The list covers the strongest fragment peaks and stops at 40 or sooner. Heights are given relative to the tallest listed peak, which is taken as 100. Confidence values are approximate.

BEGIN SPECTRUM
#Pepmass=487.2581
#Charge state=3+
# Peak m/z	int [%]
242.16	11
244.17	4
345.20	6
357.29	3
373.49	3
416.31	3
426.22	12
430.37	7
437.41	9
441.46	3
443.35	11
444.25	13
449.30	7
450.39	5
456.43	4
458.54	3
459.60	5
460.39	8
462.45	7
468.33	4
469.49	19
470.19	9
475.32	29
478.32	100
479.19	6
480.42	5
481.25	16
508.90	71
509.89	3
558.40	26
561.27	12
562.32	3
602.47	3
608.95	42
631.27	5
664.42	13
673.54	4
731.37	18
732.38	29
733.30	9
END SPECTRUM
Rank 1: GGETVGNVGKPAVM(ox)K (confident)
Mods: oxidation on M14; Chemical formula: C61H106N18O21S; Precursor error: +1.6 ppm; Matched intensity: 40%; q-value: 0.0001; Precursor neutral mass: 1458.752 Da; Order not shown by the fragments: G6-K10, P11-K15
Matched peaks: b3+ 244.17, b4+ 345.20, b5-H2O+ 426.22, b5+ 444.25, precursor-H2O+++ 481.25, y10++ 508.90, y11++ 558.40, y5+ 561.27, y5+ 13C 562.32, y12++ 608.95, y13-H2O++ 664.42, y13++ 673.54

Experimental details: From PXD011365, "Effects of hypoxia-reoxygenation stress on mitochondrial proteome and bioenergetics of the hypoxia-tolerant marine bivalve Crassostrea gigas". Organism of origin: Magallana gigas. Sample conditions: material: gill mitochondria; extract: phosphoprotein-enriched mitochondrial proteins. Digested with trypsin. The fragment scans are low resolution (about ±0.5 m/z).